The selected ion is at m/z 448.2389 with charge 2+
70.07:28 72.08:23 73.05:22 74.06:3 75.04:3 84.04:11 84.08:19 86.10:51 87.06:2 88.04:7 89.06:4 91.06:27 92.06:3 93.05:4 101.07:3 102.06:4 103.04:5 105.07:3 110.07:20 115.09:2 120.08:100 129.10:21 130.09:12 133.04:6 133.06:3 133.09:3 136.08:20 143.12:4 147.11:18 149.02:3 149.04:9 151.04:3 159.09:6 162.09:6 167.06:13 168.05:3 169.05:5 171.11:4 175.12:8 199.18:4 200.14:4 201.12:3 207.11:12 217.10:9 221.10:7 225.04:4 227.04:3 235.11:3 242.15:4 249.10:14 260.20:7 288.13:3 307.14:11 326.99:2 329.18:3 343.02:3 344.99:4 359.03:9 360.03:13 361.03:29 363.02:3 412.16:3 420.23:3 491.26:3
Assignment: FSAVALC[Carbamidomethyl]K
Posterior probability: 0.70
Other contenders: none close
Neutral mass: 894.463 Da
Fragment annotation: Imm-V = 72.08, Imm-K-NH3 = 84.08, Imm-L/I = 86.10, Imm-F = 120.08, y1-H2O = 129.10, y1-NH3 = 130.09, Imm-C(cam) = 133.04, y1 = 147.11, a2 = 207.11, b2-H2O = 217.10, b2 = 235.11, int(AVA) = 242.15, b3-H2O = 288.13, y2 = 307.14, int(SAVA) = 329.18, y3 = 420.23, y4 = 491.26

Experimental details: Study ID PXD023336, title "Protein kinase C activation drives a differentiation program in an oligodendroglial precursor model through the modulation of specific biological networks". Organism of origin: Homo sapiens. Experimental condition: strain: MO3.13 oligodendroglial cell line; material: cells; treatment: untreated control; medium: DMEM high glucose with 10% FBS. The protein sample was treated with trypsin for digestion. Instrument and fragmentation method: Q Exactive, HCD.